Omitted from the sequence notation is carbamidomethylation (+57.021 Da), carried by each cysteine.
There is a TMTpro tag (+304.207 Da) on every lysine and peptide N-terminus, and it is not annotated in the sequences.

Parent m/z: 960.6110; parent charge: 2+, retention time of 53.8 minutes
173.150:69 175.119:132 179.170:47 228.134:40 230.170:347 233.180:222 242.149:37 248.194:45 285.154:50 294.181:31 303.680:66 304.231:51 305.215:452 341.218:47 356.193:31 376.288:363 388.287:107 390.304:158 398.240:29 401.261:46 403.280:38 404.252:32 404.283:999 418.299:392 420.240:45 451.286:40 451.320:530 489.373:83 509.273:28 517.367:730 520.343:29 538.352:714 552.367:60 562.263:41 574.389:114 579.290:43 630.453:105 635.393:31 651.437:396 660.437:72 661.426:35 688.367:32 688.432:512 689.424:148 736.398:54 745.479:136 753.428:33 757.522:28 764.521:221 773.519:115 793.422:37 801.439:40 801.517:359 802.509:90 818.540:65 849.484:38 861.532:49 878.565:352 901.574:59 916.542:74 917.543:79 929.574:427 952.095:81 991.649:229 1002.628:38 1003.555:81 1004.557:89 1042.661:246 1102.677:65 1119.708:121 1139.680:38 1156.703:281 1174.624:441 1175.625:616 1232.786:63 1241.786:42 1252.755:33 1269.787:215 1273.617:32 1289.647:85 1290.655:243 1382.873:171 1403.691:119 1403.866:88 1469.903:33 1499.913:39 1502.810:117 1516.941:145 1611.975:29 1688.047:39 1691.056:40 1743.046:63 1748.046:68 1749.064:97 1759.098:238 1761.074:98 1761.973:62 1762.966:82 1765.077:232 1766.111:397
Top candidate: VLGNLQLNLLSK (prob. 99%)
Molecular formula: C75[13C]14H156N18[15N]4O23 | Monoisotopic mass: 1919.2065 Da | Precursor error: +0.5 ppm | Intensity explained: 58% | Bonds covered: 11 of 11 | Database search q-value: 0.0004 | Taxon: Homo sapiens | Measured neutral mass: 1919.207 Da
Peak identities: 228.13 -> internal NL; 242.15 -> internal LQ; 285.15 -> internal LGN; 305.22 -> cleaved tag; 341.22 -> internal LNL; 356.19 -> internal NLQ; 376.29 -> a1; 398.24 -> internal LGNL; 404.28 -> b1; 451.32 -> y1; 489.37 -> a2; 517.37 -> b2; 520.34 -> y2-H2O; 538.35 -> y2; 574.39 -> b3; 651.44 -> y3; 660.44 -> a4; 688.43 -> b4; 764.52 -> y4; 773.52 -> a5; 801.52 -> b5; 861.53 -> y5-NH3; 878.57 -> y5; 901.57 -> a6; 929.57 -> b6; 952.10 -> parent-NH3++; 991.65 -> y6; 1042.66 -> b7; 1102.68 -> y7-NH3; 1119.71 -> y7; 1139.68 -> b8-NH3; 1156.70 -> b8; 1232.79 -> y8; 1241.79 -> a9; 1252.76 -> b9-NH3; 1269.79 -> b9; 1382.87 -> b10; 1403.87 -> y10; 1469.90 -> b11; 1499.91 -> y11-NH3; 1516.94 -> y11

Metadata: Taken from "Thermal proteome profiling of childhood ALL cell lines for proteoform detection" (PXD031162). The sample comes from Homo sapiens. Experimental condition: material: cells; health: childhood B cell precursor acute lymphoblastic leukemia; extract: soluble protein after heat treatment; fraction: 56. Proteins were subjected to digestion with trypsin. Measured on Q Exactive HF (HCD).